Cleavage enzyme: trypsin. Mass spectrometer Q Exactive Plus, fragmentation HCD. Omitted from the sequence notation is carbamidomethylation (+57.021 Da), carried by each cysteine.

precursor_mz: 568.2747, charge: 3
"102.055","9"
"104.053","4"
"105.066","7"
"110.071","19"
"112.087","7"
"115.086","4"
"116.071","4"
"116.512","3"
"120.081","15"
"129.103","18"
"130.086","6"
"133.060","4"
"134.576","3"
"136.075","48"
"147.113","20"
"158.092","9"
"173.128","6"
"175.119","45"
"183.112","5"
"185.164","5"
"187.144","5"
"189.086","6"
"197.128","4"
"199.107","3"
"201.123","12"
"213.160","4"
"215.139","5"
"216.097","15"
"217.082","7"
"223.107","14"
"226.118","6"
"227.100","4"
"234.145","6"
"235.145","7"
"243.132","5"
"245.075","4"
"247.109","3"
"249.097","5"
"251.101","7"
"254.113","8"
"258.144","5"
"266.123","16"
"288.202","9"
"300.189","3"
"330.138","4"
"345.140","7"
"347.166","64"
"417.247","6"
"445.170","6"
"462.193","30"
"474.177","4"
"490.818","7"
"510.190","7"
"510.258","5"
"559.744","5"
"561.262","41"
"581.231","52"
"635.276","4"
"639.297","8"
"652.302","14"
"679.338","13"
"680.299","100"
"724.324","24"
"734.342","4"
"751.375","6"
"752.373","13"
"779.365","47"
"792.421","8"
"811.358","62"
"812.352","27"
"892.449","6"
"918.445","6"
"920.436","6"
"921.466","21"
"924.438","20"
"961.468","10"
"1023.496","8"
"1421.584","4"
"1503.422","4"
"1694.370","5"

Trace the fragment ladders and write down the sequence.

The precursor's neutral mass is 1701.802 Da, given m/z 568.2747 and charge 3+.

y series read C-terminus first; origin at water plus a proton (19.018):
y1 175.119: +156.101 = R
y3 347.166: +172.047 = a gap that fits D + G (order open)
y4 462.193: +115.027 = a mass that would fit D
y5 561.262: +99.069 = V
y6 724.324: +163.062 = Y
y7 811.358: +87.034 = S
y8 924.438: +113.080 = L/I
y9 1023.496: +99.058 = V
Spacing between the final y ion and MH+: 679.31 = an unassigned stretch

From a start of one proton (1.007), the b ions read from the N-terminal end:
b2 266.123: +265.116 = a gap that fits H + Q (order open)
b4 510.190: +244.067 = a gap that fits D + E (order open)
b5 581.231: +71.041 = A
b6 680.299: +99.068 = V
b7 779.365: +99.066 = V
b8 892.449: +113.084 = L/I

Together the steps give {265.116}{244.067}AVVLSYV{115.027}{172.047}R, with each open stretch written as its mass. I and L are not distinguished.

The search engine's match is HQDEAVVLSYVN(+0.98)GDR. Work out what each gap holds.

HQ accounts for the 265.116 gap (calc. 265.117).
DE accounts for the 244.067 gap (calc. 244.070).
N(+0.98) accounts for the 115.027 gap (calc. 115.027).
GD accounts for the 172.047 gap (calc. 172.048).
The whole peptide comes to 1701.796 Da, against 1701.802 measured.

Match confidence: 99%
Assigned peaks:
175.12,y_1
347.17,y_3
462.19,y_4
561.26,y_5
724.32,y_6
811.36,y_7
924.44,y_8
1023.50,y_9
266.12,b_2
510.19,b_4
581.23,b_5
680.30,b_6
779.37,b_7
892.45,b_8
158.09,y_1-NH3
330.14,y_3-NH3
445.17,y_4-NH3
249.10,b_2-NH3
961.47,b_9-H2O
652.30,a_6
751.38,a_7
173.13,int LS-CO
183.11,int LS-H2O
185.16,int VL-CO
201.12,int LS
213.16,int VL
217.08,int DE-CO
223.11,int SY-CO
245.08,int DE
251.10,int SY
300.19,int VLS
102.06,immonium E
110.07,immonium H
112.09,immonium R-NH3
136.08,immonium Y